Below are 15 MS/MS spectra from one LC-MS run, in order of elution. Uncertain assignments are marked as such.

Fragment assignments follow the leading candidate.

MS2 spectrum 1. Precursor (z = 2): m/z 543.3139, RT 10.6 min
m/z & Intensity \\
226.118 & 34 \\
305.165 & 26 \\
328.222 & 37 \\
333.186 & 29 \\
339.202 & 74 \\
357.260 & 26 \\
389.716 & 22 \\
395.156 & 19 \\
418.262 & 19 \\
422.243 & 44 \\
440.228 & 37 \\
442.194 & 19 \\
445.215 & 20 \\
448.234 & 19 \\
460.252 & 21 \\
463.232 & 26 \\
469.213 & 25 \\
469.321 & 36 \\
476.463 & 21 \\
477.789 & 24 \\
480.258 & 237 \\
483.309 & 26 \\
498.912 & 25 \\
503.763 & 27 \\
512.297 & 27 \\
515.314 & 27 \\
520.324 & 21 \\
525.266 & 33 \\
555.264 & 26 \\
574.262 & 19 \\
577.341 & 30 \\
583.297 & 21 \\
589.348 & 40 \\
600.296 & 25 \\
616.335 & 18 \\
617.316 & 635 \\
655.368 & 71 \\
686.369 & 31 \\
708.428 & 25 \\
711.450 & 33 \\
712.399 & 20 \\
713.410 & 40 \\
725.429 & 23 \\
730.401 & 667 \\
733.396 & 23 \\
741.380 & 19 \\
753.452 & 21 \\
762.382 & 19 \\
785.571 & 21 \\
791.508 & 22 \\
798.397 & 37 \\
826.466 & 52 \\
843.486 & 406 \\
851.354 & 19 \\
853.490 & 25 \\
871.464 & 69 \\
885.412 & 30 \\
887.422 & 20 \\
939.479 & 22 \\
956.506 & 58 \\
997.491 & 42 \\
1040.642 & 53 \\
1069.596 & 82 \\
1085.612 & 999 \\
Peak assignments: 333.186 y3 +GTR | 480.258 y4 +F | 617.316 y5 +H | 730.401 y6 +I | 843.486 y7 +I | 422.243 y7++ | 469.321 b4 | 753.452 b6 +HF | 463.232 y4-NH3 | 600.296 y5-NH3 | 712.399 y6-H2O | 826.466 y7-NH3 | 226.118 b2-NH3 | 339.202 b3-NH3 | 589.348 b5-NH3
Peptide: GK[+57.0215]IIHFGTR
Match confidence: tentative, 45%
Not ruled out: [+57.0215]-GKIIHFGTR [speculative, 25%]; another sequence or form [speculative, 30%]
The doubt is over which residue is modified.

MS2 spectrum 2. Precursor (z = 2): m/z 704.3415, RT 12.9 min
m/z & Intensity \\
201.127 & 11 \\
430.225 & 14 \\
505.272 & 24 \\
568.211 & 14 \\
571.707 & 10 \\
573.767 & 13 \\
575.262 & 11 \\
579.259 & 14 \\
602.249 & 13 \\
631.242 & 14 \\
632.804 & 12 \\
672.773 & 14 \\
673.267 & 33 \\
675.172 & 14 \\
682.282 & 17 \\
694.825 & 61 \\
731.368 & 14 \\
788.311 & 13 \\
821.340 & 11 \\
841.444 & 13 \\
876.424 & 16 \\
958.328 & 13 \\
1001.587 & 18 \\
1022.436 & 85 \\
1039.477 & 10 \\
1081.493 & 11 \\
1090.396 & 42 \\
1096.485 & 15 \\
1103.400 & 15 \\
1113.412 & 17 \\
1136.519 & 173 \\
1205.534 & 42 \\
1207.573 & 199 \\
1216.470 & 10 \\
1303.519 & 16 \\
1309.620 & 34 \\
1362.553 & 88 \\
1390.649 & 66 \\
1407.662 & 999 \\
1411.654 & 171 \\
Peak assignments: 505.272 y4 | 876.424 y7 +AQD[+57.0215] | 1039.477 y8 +Y | 1136.519 y9 +P | 1207.573 y10 +A | 201.127 b2 +SL | 731.368 b7 | 1022.436 y8-NH3
Peptide: SLAPYAQD[+57.0215]TQEK
Match confidence: speculative, 35%
Not ruled out: another sequence or form [fair, 65%]

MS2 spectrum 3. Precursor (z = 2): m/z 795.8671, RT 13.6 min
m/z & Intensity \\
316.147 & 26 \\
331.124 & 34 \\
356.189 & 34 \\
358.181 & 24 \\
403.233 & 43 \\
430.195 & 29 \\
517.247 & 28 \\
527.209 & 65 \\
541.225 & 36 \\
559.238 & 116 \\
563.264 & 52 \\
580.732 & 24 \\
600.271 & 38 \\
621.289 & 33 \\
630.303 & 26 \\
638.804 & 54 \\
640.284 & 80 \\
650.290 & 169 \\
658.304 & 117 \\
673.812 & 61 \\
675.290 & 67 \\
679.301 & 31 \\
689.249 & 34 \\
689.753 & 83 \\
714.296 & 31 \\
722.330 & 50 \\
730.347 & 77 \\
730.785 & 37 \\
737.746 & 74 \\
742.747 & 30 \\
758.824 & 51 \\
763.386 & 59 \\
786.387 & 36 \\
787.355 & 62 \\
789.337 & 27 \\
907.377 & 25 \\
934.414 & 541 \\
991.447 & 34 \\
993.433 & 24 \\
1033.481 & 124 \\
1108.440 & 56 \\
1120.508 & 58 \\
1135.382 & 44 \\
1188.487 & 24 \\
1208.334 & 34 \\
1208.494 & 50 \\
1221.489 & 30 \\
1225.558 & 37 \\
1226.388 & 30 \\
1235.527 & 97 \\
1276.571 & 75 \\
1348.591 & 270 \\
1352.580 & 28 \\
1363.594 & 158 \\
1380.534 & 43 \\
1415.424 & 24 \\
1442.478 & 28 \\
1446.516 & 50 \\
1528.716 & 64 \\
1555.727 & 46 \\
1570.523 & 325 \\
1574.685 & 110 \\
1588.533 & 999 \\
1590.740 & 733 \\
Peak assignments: 403.233 y3 +VER | 563.264 y4 +C[+57.0215] | 650.290 y5 +S | 763.386 y6 +I | 991.447 y8 +NN | 1120.508 y9 +E | 1235.527 y10 +N[+0.9840] | 675.290 y11++ +N | 356.189 b3 +LQN | 600.271 b5 +N[+0.9840]E | 714.296 b6 +N | 1188.487 b10 | 787.355 prec-NH3++
Peptide: LQNN[+0.9840]ENNISC[+57.0215]VER
Match confidence: tentative, 50%
Not ruled out: LQ[+0.9840]NNENNISC[+57.0215]VER [speculative, 20%]; LQNNENNISC[+57.0215]VER picked at isotope +1 [speculative, 10%]; another sequence or form [speculative, 20%]

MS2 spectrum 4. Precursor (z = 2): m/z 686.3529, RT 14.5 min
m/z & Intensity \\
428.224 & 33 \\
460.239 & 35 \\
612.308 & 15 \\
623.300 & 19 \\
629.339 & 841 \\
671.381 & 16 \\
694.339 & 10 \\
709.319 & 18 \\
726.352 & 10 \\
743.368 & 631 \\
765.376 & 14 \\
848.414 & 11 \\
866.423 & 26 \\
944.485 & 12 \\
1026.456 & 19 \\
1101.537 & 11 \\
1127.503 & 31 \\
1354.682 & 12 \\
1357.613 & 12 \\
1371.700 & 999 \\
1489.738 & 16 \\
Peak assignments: 629.339 y5 | 944.485 y8 +TVD | 428.224 b3 +[+57.0215]-RVD | 743.368 b6 +TVD | 612.308 y5-NH3 | 726.352 b6-NH3 | 460.239 b8-H2O++ | 1371.700 prec
Peptide: [+57.0215]-RVDTVDPPYPR
Match confidence: speculative, 25%
Not ruled out: RVD[+57.0215]TVDPPYPR [speculative, 10%]; another sequence or form [fair, 65%]
The doubt is over which residue is modified.

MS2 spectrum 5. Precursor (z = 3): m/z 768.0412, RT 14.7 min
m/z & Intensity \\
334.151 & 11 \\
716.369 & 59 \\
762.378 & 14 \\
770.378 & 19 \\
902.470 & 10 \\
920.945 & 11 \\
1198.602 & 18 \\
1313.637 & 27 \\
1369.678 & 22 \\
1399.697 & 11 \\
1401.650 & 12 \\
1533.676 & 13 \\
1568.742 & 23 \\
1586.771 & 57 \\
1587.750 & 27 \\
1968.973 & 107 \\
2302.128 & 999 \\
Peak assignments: 716.369 y7 | 902.470 y9 +SV | 1369.678 y13 | 920.945 y17++ | 1968.973 y18 +K | 1198.602 b9 | 1313.637 b10 +D | 1586.771 b13 +SSV | 1568.742 b13-H2O | 762.378 prec-NH3+++ | 2302.128 prec
Peptide: FWKDN[+0.9840]LQHKDSSVPNTGTAR
Match confidence: fair, 65%
Not ruled out: FWKDNLQ[+0.9840]HKDSSVPNTGTAR [speculative, 25%]
The doubt is over which residue is modified.

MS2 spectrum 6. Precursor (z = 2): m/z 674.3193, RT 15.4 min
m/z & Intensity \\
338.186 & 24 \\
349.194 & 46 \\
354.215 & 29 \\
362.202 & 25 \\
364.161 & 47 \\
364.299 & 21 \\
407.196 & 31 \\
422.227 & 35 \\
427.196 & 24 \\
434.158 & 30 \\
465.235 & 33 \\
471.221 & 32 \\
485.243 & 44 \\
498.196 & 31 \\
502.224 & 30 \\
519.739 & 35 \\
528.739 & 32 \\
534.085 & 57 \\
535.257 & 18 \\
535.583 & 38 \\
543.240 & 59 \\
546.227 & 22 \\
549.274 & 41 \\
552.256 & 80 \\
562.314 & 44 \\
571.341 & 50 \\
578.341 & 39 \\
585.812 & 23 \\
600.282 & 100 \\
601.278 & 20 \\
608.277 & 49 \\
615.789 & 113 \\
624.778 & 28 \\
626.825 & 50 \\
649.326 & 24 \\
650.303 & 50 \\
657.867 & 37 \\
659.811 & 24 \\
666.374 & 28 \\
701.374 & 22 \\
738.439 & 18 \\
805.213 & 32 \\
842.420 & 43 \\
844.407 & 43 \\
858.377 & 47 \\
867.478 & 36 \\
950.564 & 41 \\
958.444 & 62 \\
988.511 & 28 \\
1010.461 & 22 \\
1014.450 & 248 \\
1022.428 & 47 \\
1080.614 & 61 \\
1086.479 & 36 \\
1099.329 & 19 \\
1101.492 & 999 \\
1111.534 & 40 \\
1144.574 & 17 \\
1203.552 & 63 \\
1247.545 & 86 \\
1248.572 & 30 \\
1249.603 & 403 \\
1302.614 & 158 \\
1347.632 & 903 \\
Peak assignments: 338.186 y2 +YR | 485.243 y3 +F | 600.282 y4 +D | 842.420 y6 +GK[+57.0215] | 1014.450 y8 +GD | 1101.492 y9 +S | 1248.572 y10 +F | 624.778 y10++ | 1010.461 b9 | 615.789 y10-H2O++ | 1347.632 prec
Peptide: VFSGDGK[+57.0215]DFYR
Match confidence: fair, 70%
Not ruled out: another sequence or form [speculative, 30%]

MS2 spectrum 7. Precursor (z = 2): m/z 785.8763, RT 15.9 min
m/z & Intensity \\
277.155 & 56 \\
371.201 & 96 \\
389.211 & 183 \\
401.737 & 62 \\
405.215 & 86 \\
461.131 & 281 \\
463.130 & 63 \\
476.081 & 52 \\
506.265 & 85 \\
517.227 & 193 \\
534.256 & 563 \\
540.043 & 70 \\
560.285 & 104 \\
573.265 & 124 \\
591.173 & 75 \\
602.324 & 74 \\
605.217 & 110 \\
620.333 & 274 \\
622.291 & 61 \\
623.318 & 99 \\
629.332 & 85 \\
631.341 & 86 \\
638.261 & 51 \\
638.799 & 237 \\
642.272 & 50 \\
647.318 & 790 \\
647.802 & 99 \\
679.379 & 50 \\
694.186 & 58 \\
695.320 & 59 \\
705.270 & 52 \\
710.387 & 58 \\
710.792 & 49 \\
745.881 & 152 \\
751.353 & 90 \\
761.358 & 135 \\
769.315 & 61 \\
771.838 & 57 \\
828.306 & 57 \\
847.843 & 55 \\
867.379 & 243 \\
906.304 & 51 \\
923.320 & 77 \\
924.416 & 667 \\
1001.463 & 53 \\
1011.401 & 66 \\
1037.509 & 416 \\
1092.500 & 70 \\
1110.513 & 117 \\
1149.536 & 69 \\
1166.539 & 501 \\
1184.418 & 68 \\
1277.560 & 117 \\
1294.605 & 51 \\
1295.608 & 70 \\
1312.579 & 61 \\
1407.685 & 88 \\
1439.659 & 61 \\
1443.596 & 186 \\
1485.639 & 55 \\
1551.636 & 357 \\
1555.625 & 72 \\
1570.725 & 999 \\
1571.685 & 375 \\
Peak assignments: none made
Peptide: no peptide assigned

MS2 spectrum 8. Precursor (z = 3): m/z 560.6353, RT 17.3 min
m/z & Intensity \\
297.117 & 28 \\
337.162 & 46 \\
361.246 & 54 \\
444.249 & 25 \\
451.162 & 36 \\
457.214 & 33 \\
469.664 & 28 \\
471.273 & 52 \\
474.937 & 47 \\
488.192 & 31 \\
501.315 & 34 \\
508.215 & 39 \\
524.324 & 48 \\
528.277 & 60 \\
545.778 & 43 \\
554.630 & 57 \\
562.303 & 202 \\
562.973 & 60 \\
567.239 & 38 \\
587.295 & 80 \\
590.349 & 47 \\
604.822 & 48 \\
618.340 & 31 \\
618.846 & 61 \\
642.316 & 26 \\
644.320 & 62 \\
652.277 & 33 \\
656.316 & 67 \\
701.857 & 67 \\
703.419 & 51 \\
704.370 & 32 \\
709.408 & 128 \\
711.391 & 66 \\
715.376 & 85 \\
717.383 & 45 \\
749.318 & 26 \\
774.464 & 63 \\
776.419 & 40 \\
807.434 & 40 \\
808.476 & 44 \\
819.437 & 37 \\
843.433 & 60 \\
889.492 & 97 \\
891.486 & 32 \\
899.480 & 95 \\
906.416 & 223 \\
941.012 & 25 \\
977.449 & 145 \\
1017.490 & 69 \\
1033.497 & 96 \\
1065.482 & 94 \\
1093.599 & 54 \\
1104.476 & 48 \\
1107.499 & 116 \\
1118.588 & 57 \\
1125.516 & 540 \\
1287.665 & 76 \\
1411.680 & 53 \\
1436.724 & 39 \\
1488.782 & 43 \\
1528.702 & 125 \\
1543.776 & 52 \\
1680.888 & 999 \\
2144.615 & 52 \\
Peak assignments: 361.246 y3 +TIK | 590.349 y5 +TQ | 703.419 y6 +I | 774.464 y7 +A | 889.492 y8 +N[+0.9840] | 1093.599 y10 +GF | 715.376 y13++ +AQH | 587.295 b5 | 644.320 b6 +G | 906.416 b8 +FN[+0.9840] | 977.449 b9 +A | 545.778 b10++ +I | 701.857 b13-H2O++ | 554.630 prec-H2O+++ | 337.162 internal AQH
Peptide: HIAQHGFN[+0.9840]AITQTIK
Match confidence: firm, 99%

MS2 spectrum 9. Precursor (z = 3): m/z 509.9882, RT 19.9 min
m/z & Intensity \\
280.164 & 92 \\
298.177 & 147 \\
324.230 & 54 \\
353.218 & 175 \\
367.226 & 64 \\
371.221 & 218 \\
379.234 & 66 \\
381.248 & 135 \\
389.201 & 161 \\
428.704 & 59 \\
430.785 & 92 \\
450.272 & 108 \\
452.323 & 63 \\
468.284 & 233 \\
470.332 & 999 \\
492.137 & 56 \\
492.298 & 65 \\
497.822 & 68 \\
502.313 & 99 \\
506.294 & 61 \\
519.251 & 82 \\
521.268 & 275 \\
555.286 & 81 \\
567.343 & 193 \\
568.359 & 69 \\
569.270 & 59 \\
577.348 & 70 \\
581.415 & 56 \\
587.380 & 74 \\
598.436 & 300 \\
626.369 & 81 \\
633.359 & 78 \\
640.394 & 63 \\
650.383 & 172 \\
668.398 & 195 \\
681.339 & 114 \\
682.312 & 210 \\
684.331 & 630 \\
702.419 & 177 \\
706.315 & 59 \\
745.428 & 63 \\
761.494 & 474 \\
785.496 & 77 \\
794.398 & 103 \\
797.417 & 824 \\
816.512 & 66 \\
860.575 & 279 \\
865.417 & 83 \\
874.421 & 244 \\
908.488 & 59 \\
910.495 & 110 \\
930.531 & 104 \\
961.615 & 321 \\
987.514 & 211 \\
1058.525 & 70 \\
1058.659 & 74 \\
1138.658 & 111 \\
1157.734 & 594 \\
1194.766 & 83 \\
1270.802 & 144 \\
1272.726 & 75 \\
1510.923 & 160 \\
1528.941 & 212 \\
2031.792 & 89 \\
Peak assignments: 470.332 y4 | 598.436 y5 +K | 761.494 y6 +Y | 381.248 y6++ | 860.575 y7 +V | 430.785 y7++ | 961.615 y8 +T | 1157.734 y10 +PV | 1270.802 y11 +I | 468.284 b4 | 567.343 b5 +V | 668.398 b6 +T | 930.531 b8 +VY | 452.323 y4-H2O | 353.218 b3-H2O | 450.272 b4-H2O | 650.383 b6-H2O | 1138.658 b10-NH3 | 626.369 b11-NH3++ | 280.164 internal PVT-H2O | 298.177 internal PVT | 324.230 internal PII
Peptide: KEIPVTVYKPIIK
Match confidence: firm, 99%

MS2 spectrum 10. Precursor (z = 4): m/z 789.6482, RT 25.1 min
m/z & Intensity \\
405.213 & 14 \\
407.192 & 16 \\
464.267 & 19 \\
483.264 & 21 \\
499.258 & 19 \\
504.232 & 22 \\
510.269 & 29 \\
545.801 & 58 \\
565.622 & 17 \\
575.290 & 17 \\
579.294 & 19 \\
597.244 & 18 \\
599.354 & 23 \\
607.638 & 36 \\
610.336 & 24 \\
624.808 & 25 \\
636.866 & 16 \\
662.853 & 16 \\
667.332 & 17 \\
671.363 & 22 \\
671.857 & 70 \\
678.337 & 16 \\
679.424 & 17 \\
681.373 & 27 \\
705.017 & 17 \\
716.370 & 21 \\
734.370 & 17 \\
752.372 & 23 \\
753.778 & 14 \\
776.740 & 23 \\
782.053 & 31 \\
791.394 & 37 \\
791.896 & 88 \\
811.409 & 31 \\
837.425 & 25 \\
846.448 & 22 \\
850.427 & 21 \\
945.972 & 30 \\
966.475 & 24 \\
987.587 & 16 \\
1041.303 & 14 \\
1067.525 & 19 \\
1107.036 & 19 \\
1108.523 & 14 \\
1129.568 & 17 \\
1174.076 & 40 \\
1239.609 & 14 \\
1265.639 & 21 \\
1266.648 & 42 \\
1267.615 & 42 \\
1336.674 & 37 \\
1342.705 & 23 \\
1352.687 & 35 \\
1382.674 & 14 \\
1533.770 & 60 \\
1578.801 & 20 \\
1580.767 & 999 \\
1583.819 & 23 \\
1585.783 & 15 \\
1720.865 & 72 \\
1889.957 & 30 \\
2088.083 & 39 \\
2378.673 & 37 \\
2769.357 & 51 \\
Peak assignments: 510.269 y4 | 811.409 y7 +MAV | 1265.639 y12 | 1336.674 y13 +A | 2088.083 y20 | 1067.525 b9 | 1267.615 b11 +EA | 791.896 b14++ +TTL | 1889.957 b17 +HVA | 782.053 b22+++ | 966.475 y9-NH3 | 624.808 y12-NH3++ | 1266.648 y12 M+1
Peptide: FLQEQGHRAEATTLHVAPQGTAMAVSTFR picked at isotope +1
Match confidence: tentative, 60%
Not ruled out: another sequence or form [tentative, 40%]

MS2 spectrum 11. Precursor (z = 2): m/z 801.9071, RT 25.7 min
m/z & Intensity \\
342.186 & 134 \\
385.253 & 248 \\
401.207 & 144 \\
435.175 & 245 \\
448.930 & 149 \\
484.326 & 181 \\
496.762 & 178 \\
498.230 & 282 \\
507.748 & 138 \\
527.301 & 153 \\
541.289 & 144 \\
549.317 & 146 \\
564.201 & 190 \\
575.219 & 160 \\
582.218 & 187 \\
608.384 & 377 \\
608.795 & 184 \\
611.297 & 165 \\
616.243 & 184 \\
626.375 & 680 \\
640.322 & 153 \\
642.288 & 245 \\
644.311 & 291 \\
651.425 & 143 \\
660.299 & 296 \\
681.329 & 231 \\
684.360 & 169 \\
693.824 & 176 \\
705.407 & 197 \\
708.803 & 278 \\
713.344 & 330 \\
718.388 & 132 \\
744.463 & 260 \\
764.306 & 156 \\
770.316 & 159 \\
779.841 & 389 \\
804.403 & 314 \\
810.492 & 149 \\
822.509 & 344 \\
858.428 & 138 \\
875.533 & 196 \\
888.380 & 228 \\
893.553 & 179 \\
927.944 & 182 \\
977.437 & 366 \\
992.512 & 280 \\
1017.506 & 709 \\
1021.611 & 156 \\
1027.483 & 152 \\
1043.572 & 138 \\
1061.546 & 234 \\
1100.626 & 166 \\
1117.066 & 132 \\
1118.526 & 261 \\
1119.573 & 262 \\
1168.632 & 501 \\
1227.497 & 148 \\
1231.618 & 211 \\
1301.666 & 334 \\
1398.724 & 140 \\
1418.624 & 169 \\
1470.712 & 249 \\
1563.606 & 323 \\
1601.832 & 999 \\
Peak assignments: 435.175 y4 | 582.218 y5 +M[+15.9949] | 977.437 y9 | 626.375 b6 | 822.509 b8 +PV | 893.553 b9 +A | 1021.611 b10 +Q | 1168.632 b11 +M[+15.9949] | 1398.724 b13 +TE | 564.201 y5-H2O | 608.384 b6-H2O | 875.533 b9-H2O | 644.311 internal PVAQM[+15.9949]T
Peptide: ILLQGTPVAQM[+15.9949]TEDA
Match confidence: fair, 70%
Not ruled out: another sequence or form [speculative, 30%]

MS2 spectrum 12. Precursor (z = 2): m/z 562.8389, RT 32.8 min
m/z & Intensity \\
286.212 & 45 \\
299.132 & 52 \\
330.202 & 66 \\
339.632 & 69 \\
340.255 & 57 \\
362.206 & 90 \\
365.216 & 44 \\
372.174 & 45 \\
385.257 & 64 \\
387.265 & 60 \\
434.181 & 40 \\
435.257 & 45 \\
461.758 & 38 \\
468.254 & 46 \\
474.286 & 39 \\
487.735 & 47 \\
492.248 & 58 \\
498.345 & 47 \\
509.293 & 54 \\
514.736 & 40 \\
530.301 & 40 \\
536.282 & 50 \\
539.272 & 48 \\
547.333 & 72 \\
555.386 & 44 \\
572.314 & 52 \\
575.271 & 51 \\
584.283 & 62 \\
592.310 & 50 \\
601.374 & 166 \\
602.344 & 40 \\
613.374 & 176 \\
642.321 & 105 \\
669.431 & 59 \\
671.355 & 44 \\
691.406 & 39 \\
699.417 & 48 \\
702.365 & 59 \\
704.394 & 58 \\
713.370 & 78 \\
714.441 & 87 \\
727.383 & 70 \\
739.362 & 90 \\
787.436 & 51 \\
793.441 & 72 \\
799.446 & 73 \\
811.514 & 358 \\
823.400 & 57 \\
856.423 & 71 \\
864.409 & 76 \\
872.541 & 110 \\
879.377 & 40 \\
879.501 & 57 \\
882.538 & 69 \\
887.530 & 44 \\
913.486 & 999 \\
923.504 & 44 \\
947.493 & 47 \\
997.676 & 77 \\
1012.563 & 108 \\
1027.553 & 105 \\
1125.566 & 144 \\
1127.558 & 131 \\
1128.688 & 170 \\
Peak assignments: 387.265 y3 +LVR | 601.374 y5 +VD | 714.441 y6 +I | 811.514 y7 +P | 882.538 y8 +A
Peptide: ELAPIVDLVR
Match confidence: fair, 75%
Not ruled out: another sequence or form [speculative, 25%]

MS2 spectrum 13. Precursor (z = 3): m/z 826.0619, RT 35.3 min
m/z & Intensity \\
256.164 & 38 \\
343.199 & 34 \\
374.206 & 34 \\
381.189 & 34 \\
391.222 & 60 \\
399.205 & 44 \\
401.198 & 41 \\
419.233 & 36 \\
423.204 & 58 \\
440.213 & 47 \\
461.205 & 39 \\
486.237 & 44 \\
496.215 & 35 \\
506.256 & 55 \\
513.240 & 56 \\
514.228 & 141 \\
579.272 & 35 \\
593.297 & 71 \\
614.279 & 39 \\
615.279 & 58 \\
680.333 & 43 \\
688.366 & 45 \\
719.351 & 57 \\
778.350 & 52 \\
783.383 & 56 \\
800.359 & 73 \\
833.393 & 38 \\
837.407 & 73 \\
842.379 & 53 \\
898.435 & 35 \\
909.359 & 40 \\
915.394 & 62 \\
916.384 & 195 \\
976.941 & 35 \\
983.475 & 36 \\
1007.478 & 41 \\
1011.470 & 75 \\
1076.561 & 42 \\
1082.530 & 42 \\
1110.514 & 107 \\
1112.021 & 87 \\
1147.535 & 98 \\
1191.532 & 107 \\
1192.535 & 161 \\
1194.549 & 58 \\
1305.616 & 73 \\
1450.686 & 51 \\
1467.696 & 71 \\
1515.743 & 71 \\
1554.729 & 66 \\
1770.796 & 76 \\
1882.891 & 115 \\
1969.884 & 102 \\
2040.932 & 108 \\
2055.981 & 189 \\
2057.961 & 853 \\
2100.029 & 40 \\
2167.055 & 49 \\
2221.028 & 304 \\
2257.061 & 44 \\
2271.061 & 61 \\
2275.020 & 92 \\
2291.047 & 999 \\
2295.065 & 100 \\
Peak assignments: 399.205 y3 +N[+0.9840]HK | 514.228 y4 +D | 615.279 y5 +T | 916.384 y7 +DW | 1192.535 y9 +YI | 1305.616 y10 +L | 778.350 y12++ +SY | 842.379 y13++ +Q | 1770.796 y14 +S | 2057.961 y17 +SSL | 2221.028 y18 +Y | 256.164 b3 +AIA | 419.233 b4 +Y | 506.256 b5 +S | 593.297 b6 +S | 381.189 y3-H2O | 496.215 y4-H2O | 1011.470 y8-H2O | 1450.686 y11-H2O | 833.393 y13-H2O++ | 976.941 y16-H2O++ | 2040.932 y17-NH3 | 2275.020 y19-NH3 | 1194.549 y20-NH3++ | 688.366 b7-H2O
Peptide: AIAYSSLSQSYLYIDWTDN[+0.9840]HK
Match confidence: tentative, 60%
Not ruled out: AIAYSSLSQ[+0.9840]SYLYIDWTDNHK [speculative, 15%]; AIAYSSLSQSYLYIDWTDNHK picked at isotope +1 [speculative, 10%]; another sequence or form [speculative, 15%]

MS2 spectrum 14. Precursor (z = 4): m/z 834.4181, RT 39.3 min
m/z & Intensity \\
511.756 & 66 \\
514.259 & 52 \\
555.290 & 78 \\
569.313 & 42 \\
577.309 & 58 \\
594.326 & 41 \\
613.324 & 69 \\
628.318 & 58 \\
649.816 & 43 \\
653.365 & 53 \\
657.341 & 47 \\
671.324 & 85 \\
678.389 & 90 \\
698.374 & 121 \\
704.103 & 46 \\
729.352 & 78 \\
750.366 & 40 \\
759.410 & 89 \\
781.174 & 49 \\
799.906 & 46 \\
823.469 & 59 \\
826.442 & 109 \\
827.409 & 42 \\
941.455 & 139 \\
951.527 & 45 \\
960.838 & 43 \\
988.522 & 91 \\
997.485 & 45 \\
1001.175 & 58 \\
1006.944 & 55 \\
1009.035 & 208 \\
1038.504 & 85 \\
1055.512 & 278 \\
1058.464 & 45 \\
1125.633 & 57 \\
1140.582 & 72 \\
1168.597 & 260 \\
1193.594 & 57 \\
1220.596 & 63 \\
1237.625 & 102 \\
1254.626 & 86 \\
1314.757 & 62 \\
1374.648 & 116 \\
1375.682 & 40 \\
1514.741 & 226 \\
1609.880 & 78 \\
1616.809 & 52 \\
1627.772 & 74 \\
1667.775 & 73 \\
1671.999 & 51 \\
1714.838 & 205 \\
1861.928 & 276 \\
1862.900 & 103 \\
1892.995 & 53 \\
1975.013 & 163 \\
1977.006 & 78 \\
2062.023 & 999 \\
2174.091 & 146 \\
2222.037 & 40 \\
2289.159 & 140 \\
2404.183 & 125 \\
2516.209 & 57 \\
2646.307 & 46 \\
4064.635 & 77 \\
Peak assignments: 678.389 y5 | 1374.648 y11 | 1140.582 y19++ | 1375.682 y23++ | 698.374 b6 | 826.442 b7 +Q | 941.455 b8 +D | 1055.512 b9 +N | 1168.597 b10 +I | 628.318 b11++ +S | 1714.838 y14-H2O | 2062.023 y17-H2O | 1038.504 b9-NH3 | 1237.625 b11-H2O
Peptide: NVKENIQDNISLFSLGM[+57.0215]GFDVDYDFLKR
Match confidence: speculative, 15%
Not ruled out: NVKENIQDNISLFSLGMGFDVD[+57.0215]YDFLKR [speculative, 10%]; NVKENIQDNISLFSLGMGFD[+57.0215]VDYDFLKR [speculative, 10%]; another sequence or form [fair, 65%]
The doubt is over which residue is modified.

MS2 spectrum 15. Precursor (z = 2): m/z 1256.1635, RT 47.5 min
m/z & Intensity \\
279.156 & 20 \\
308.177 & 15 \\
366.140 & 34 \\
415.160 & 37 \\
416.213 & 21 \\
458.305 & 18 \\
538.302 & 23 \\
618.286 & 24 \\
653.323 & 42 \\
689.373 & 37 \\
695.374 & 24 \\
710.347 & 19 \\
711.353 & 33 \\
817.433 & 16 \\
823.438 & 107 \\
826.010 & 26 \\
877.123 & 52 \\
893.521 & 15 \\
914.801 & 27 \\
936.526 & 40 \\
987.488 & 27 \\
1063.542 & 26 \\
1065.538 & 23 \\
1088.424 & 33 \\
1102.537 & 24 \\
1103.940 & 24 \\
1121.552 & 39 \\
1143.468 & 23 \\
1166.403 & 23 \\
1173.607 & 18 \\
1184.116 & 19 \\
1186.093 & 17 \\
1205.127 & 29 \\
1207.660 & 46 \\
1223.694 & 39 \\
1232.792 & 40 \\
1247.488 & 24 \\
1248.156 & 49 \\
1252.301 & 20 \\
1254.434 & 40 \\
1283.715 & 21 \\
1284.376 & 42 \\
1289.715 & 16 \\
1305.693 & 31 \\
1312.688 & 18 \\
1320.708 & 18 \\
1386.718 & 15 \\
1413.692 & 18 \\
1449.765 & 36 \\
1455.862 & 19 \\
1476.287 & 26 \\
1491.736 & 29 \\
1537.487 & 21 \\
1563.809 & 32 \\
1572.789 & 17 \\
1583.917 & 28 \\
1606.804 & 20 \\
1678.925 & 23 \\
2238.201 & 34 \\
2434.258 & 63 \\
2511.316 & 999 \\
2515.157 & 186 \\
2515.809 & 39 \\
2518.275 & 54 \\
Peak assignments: 538.302 y4 | 653.323 y5 +D | 710.347 y6 +G | 823.438 y7 +L | 936.526 y8 +I | 1320.708 y12 | 1563.809 y15 +N[+0.9840]GA | 1063.542 b10 | 817.433 b8-H2O | 1173.607 b12-H2O | 2511.316 prec
Peptide: ASLLTMAFLN[+0.9840]GALDGVILGDYLSR
Match confidence: fair, 65%
Not ruled out: another sequence or form [speculative, 35%]

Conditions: The sample is from Homo sapiens. The proteins were cleaved with trypsin. For these measurements the instrument was maXis.